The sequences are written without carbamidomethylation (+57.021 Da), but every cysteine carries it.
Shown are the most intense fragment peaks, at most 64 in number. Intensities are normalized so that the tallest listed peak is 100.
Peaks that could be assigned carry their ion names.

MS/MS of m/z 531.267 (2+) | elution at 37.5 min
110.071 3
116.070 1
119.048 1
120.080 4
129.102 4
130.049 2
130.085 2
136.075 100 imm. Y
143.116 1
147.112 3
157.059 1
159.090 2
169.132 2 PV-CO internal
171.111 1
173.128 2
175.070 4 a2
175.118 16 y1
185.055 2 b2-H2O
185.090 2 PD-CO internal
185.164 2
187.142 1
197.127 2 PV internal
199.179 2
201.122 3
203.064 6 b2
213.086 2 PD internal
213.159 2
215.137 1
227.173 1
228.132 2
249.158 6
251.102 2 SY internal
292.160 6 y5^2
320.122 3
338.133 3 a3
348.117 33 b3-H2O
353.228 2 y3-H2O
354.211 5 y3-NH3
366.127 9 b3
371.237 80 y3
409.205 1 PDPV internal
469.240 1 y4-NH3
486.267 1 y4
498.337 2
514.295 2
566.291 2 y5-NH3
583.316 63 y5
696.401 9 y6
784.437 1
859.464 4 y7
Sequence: DSYIPDPVR, 99%
Mods: none
Formula: C47H72N12O16
Calculated monoisotopic mass: 1060.5189 Da
Bonds covered: 6 of 8
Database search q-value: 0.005

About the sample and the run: Peptides were generated by digestion with trypsin. Spectra were acquired on Q Exactive HF-X.